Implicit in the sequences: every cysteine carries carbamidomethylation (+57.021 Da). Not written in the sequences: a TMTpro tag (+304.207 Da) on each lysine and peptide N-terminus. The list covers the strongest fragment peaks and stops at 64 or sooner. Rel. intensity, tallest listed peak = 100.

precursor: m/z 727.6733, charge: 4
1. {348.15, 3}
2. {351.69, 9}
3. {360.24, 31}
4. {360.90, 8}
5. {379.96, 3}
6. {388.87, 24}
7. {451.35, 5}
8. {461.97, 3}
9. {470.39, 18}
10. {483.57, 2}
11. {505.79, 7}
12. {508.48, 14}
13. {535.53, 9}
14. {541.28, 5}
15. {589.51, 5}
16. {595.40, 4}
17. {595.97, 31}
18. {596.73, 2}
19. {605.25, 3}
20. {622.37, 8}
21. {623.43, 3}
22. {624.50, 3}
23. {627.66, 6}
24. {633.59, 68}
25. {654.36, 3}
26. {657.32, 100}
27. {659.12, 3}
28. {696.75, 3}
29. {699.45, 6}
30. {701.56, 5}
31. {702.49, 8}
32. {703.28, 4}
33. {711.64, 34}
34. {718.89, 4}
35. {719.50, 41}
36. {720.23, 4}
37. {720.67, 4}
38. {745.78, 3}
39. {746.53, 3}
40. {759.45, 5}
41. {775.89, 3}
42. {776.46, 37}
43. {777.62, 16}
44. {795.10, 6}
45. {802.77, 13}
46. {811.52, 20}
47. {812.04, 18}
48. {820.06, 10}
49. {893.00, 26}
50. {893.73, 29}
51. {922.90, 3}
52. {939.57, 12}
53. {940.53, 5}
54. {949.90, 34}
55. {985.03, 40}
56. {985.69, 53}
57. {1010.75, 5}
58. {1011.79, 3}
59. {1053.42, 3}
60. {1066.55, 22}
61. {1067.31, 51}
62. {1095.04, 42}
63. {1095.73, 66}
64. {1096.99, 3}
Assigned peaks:
mz,ion
360.24,y4++
388.87,y5++
451.35,y1+
470.39,y6++
508.48,y2+
622.37,y3+
623.43,y3+ 13C
701.56,y4-H2O+
702.49,y4-NH3+ or b7-H2O++
711.64,b7++
719.50,y4+
759.45,y5-NH3+
776.46,y5+
777.62,y5+ 13C
802.77,b9-H2O++
811.52,b9++
893.00,b10++
939.57,y6+
940.53,y6+ 13C
949.90,b11++
985.03,b12++
1010.75,y7+
1011.79,y7+ 13C
1066.55,b13++
1095.04,b14++
Proposed peptides:
1. KLDIVEDSIYIAYGPNGK, 0.99
Monoisotopic mass: 2906.6575 Da; Mass error: +2.3 ppm; Matched intensity: 46%; Cleavages seen: 10 of 17; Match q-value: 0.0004; Observed mass: 2906.664 Da; Order not fixed by the main ion series: K1-D7, S8-I9

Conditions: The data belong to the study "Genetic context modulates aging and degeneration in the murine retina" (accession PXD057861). Sample origin: Mus musculus. Experimental condition: material: retina; mixed conditions: nine mouse strains at 4, 12 and 18 months, both sexes, plus pooled carrier channel. Protein digestion was performed with trypsin. Acquisition: CID on Orbitrap Eclipse. Fragment masses are of low resolution, good to about 0.5 m/z.